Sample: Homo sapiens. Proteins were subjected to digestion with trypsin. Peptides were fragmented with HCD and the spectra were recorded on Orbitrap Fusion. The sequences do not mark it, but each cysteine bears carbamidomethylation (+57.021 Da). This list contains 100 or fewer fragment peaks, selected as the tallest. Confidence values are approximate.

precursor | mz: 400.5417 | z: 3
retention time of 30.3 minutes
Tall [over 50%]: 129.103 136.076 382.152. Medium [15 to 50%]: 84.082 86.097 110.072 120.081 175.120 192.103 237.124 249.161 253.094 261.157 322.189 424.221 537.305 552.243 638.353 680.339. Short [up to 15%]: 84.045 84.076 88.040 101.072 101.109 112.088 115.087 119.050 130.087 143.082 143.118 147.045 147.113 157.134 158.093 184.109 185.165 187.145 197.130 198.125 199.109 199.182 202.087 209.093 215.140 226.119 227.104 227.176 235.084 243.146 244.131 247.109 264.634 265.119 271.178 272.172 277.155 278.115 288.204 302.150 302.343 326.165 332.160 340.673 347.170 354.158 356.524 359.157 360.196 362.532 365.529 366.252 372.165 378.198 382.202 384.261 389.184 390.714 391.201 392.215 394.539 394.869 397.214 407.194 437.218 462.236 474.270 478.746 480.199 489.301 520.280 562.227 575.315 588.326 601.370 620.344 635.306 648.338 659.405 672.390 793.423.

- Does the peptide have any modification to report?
  Modifications to report: none.

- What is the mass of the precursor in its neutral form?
  With 1.00728 as the proton mass, (m/z − 1.00728) × 3 = 1198.603 Da.

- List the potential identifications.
  * DKYIKDDFR (confidence 0.99)

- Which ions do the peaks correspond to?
  immonium K-NH3 84.08, immonium L/I 86.10, a1 88.04, immonium K 101.11, immonium R-NH3 112.09, immonium F 120.08, immonium Y 136.08, y1-NH3 158.09, y1 175.12, b2-H2O 226.12, b2-NH3 227.10, b2 244.13, y2 322.19, y5-NH3^2+ 332.16, y5^2+ 340.67, int KDD 359.16, b6^2+ 382.20, b3-H2O 389.18, precursor-H2O^3+ 394.54, precursor-NH3^3+ 394.87, y6^2+ 397.21, b3 407.19, y3 437.22, y7^2+ 478.75, b4 520.28, y4 552.24, y5 680.34, y6 793.42

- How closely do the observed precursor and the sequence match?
  Calculated m/z 400.5400 implies an error of +4.2 ppm.

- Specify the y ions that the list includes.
  y1, y2, y3, y4, y5, y6 and y7.

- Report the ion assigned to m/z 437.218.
  m/z 437.218: y3, the last 3 residues (DFR), charge 1+.

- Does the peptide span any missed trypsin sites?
  Missed cleavages: 2; C-terminal to K2 and K5.